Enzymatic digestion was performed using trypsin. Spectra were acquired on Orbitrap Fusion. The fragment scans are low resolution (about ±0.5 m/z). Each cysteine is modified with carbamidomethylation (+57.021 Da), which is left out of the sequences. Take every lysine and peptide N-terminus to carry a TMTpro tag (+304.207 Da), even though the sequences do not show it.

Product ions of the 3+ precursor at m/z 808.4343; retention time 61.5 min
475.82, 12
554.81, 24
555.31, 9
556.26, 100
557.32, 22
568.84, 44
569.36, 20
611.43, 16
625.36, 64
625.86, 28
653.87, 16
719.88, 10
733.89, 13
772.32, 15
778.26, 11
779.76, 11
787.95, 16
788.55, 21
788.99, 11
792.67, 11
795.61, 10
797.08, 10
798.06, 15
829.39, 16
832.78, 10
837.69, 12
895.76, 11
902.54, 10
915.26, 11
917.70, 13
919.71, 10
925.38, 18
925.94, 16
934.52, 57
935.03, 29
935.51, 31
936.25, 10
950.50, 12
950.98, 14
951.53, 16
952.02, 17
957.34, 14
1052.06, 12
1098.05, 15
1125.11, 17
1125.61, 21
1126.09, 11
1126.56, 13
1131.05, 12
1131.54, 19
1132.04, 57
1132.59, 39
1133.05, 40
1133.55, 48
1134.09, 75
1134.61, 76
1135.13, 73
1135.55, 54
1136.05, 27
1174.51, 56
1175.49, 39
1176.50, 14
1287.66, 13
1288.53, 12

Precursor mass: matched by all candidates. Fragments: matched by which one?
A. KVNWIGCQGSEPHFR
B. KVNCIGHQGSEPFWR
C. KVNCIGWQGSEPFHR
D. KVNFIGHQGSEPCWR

The answer is A.

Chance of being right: 99%
Peaks accounted for: y4+ 556.26, y6+ 772.32, y7+ 829.39, y8+ 957.34, y10+ 1174.51, y11+ 1287.66, b3+ 950.50, b3++ 475.82, b4++ 568.84, b5++ 625.36, b6++ 653.87, b7++ 733.89, b8++ 798.06, b11++ 934.52, b14++ 1125.11, y4+ 13C 557.32, y10+ 13C 1175.49, y11+ 13C 1288.53